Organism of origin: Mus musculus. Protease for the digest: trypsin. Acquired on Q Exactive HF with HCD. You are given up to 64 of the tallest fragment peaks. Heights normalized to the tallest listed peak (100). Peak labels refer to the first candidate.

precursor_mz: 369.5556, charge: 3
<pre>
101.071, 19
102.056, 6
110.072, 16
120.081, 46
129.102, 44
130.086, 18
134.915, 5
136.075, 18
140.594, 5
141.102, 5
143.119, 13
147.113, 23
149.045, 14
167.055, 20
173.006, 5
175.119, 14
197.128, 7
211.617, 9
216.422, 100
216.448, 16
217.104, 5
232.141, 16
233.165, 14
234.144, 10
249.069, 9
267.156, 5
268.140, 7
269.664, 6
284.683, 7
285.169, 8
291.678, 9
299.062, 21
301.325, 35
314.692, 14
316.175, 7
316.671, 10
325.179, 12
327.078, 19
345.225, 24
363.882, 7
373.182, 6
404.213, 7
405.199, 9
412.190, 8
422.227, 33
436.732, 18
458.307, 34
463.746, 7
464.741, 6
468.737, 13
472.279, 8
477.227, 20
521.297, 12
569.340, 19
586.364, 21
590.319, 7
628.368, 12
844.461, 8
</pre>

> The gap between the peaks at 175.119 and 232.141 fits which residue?
The match is glycine (G): gap 57.022, residue mass 57.021.

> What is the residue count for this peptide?
9 residues long.

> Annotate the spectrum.
175.119 (y1) | 232.141 (y2) | 345.225 (y3) | 458.307 (y4) | 586.364 (y5) | 285.169 (b2) | 422.227 (b3) | 211.617 (b3++) | 521.297 (b4) | 325.179 (b5++) | 569.340 (y5-NH3) | 267.156 (b2-H2O) | 268.140 (b2-NH3) | 404.213 (b3-H2O) | 405.199 (b3-NH3) | 316.175 (b5-H2O++) | 316.671 (b5-NH3++) | 101.071 (a1) | 363.882 (prec-NH3+++) | 110.072 (Imm-H)

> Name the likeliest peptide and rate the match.
QRHVQLLGR [firm]